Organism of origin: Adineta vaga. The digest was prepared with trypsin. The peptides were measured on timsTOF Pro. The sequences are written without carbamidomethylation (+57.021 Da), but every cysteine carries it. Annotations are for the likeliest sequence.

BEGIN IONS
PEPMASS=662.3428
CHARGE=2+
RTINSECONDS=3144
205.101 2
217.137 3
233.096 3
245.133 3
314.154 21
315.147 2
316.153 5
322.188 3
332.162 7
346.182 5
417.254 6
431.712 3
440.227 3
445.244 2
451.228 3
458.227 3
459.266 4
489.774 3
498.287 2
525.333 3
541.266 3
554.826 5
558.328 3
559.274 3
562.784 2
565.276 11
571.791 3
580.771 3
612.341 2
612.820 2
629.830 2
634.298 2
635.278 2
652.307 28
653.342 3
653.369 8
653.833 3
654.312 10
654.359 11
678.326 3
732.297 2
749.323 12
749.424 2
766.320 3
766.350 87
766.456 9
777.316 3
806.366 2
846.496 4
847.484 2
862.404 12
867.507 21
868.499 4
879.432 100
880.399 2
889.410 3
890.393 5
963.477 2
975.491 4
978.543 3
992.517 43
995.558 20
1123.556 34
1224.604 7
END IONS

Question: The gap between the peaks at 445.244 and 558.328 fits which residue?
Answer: The residue mass of leucine or isoleucine (L/I) is 113.084, which matches the gap of 113.084.

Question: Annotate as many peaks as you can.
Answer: y2 +FR (322.19), y3 +E (451.23), y4 +N (565.28), y5 +S (652.31), y6 +N (766.35), y7 +L (879.43), y7^2 (440.23), y8 +I (992.52), y9 +M (1123.56), y10 +T (1224.60), b3 +VTM (332.16), b4 +I (445.24), b5 +L (558.33), y5-H2O (634.30), y5-NH3 (635.28), y6-NH3 (749.32), y7-NH3 (862.40), y7-NH3^2 (431.71), y8-NH3 (975.49), b3-H2O (314.15), b6-H2O (654.36), a4 (417.25), precursor-H2O^2 (653.34), precursor-NH3^2 (653.83), internal-TM-CO (205.10), internal-MI-CO (217.14), internal-TM (233.10), internal-MI (245.13), internal-TMI (346.18), internal-TMIL (459.27)

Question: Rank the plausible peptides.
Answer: VTMILNSNEFR
Confidence in the match: 99%
Looks chimeric with: TDIQTLEHVLR (2+, m/z 662.87): b4 (458.23), b5 (559.27), y5 (653.37), y6 (766.46), y7 (867.51), y8 (995.56)